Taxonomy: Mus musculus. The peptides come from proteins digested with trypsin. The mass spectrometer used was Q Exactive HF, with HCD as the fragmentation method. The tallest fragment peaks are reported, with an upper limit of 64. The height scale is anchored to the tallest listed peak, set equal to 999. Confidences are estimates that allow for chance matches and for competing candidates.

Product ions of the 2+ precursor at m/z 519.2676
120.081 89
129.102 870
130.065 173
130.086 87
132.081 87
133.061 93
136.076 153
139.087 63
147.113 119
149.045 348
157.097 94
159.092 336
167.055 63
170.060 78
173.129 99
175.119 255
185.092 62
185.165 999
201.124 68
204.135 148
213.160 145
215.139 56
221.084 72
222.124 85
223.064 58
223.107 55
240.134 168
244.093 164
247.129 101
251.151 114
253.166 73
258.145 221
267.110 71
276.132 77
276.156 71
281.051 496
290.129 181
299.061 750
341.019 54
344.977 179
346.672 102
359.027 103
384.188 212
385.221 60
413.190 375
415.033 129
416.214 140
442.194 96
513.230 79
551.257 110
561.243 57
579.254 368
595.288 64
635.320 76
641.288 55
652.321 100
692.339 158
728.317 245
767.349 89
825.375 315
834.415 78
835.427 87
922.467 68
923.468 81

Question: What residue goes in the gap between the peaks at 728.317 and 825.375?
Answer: The gap comes to 97.058. The residue that fits is proline (P), residue mass 97.053.

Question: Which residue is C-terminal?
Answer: It is aspartate (D).

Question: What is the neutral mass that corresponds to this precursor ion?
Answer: From (m/z − 1.00728) × 2 we get 1036.521 Da.

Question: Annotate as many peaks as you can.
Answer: 185.17 (a2), 213.16 (b2), 247.13 (y2), 384.19 (y3), 413.19 (y7(2+)), 442.19 (int PSQE), 513.23 (y4), 579.25 (int PSQEH), 641.29 (y5), 692.34 (int PSQEHL), 728.32 (y6), 825.38 (y7)

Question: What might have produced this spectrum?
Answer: VIPSQEHLD
Assignment confidence: near certain, 99%

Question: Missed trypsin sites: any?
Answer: No missed cleavages.

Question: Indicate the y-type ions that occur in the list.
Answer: y2, y3, y4, y5, y6 and y7.

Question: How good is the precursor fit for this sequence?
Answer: Compared with the calculated m/z (519.2667), the error amounts to +1.7 ppm.